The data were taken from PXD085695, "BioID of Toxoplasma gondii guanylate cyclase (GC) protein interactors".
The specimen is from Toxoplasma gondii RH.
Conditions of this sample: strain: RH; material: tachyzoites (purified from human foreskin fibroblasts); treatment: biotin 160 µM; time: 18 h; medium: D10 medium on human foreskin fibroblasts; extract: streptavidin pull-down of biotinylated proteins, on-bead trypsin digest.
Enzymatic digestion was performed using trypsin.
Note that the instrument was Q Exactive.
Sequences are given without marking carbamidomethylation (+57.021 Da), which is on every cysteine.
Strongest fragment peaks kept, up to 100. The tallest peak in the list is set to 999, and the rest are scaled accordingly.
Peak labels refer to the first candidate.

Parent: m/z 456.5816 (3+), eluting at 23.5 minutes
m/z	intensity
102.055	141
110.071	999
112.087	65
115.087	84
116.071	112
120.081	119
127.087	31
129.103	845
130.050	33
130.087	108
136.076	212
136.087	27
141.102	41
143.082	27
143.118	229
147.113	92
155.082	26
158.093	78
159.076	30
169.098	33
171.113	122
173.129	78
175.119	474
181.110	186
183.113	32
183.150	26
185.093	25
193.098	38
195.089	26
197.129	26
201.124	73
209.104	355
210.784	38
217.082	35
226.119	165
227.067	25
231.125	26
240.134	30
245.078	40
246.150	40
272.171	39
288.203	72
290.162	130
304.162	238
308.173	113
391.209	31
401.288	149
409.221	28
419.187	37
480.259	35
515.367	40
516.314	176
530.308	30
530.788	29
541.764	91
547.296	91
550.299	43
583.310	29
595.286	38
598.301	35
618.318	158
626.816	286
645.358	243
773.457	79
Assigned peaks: {"175.119": "y(1)+", "288.203": "y(2)+", "401.288": "y(3)+", "516.314": "y(4)+", "645.358": "y(5)+", "773.457": "y(6)+", "530.788": "y(9)++", "209.104": "b(2)+", "308.173": "b(3)+", "409.221": "b(4)+", "480.259": "b(5)+", "595.286": "b(6)+", "158.093": "y(1)-NH3+", "290.162": "b(3)-H2O+", "391.209": "b(4)-H2O+", "181.110": "a(2)+", "143.118": "int AV-CO", "171.113": "int AV", "173.129": "int VT-CO", "183.113": "int VT-H2O", "201.124": "int VT", "217.082": "int ED-CO", "227.067": "int ED-H2O", "245.078": "int ED", "102.055": "imm. E", "110.071": "imm. H", "112.087": "imm. R-NH3"}
Likeliest peptide: HAVTADKEDLIR - 99%
Monoisotopic mass: 1366.7205 Da
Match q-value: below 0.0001
Protein: Kinesin heavy chain, putative (BN1205_020810, B6KDN4)
Neutral mass: 1366.723 Da
Order not shown by the fragments: H1-A2